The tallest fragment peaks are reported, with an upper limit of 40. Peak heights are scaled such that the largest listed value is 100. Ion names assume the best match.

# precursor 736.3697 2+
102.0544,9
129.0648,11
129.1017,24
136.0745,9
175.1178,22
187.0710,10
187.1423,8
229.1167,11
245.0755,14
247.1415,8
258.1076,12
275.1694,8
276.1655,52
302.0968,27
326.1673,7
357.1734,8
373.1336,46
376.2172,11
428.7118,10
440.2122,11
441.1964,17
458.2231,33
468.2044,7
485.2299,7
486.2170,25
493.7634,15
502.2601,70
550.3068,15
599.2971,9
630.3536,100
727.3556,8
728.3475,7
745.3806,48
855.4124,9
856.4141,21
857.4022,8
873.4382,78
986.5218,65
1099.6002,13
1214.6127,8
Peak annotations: 175.12 [y1]; 276.17 [y2]; 502.26 [y4]; 630.35 [y5]; 745.38 [y6]; 873.44 [y7]; 986.52 [y8]; 493.76 [y8(2+)]; 1099.60 [y9]; 550.31 [y9(2+)]; 129.06 [b2]; 258.11 [b3]; 373.13 [b4]; 486.22 [b5]; 599.30 [b6]; 727.36 [b7]; 485.23 [y4-NH3]; 728.35 [y6-NH3]; 856.41 [y7-NH3]; 428.71 [y7-NH3(2+)]; 468.20 [b5-H2O]; 458.22 [a5]; 187.07 [GE internal]; 229.12 [DL internal]; 245.08 [ED internal]; 302.10 [GED internal]; 357.17 [LQD internal]; 102.05 [imm E]
Peptide call: AGEDLLQDKPETR - secure
PTMs: none
Formula: C61H102N18O24
Matched intensity: 86%
Cleavages seen: 10 of 12
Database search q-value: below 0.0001
Source protein: Spectrin beta chain (MEDL_33066, A0A8S3SNE2)
Position in protein: 1246-1258
Organism: Mytilus edulis
Residues whose order the peaks leave open: A1-G2, P10-E11

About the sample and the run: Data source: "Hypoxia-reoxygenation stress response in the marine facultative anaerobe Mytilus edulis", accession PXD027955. Species of origin: Mytilus edulis. The sample: material: digestive gland mitochondria; extract: phosphoprotein enrichment; treatment: hypoxia-reoxygenation (10 min anoxia, 15 min reoxygenation). Cleavage enzyme: trypsin. Analysis was carried out on Q Exactive.